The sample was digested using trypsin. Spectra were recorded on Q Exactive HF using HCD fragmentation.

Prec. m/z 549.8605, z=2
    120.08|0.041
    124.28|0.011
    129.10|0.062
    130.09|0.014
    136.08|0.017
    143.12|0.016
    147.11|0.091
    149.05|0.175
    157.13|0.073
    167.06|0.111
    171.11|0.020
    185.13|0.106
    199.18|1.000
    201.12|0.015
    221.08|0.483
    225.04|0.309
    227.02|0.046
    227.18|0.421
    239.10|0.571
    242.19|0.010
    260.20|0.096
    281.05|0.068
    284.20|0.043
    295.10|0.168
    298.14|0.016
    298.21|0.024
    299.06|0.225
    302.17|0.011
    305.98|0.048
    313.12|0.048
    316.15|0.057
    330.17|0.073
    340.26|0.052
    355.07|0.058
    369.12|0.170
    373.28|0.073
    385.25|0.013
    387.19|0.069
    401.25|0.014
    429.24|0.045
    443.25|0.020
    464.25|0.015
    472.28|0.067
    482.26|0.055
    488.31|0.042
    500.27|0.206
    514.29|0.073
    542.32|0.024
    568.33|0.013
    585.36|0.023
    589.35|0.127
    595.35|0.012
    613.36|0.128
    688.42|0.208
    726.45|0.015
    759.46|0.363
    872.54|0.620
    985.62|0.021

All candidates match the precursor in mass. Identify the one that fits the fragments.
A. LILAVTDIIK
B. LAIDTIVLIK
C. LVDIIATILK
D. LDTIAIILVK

A (LILAVTDIIK). For the b and y ions, the match counts are 12 for A, 8 for B, 5 for C and 5 for D.

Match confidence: confident, 99%
Identified fragments: {"147.11": "y1", "260.20": "y2", "373.28": "y3", "488.31": "y4", "589.35": "y5", "688.42": "y6", "759.46": "y7", "872.54": "y8", "985.62": "y9", "227.18": "b2", "340.26": "b3", "726.45": "b7", "129.10": "y1-H2O", "130.09": "y1-NH3", "242.19": "y2-H2O", "199.18": "a2", "143.12": "internal-AV-CO", "157.13": "internal-LA-CO", "171.11": "internal-AV", "185.13": "internal-LA", "201.12": "internal-VT", "284.20": "internal-LAV", "298.14": "internal-VTD-H2O", "298.21": "internal-ILA", "316.15": "internal-VTD", "330.17": "internal-TDI", "385.25": "internal-LAVT", "387.19": "internal-AVTD", "429.24": "internal-VTDI", "443.25": "internal-TDII"}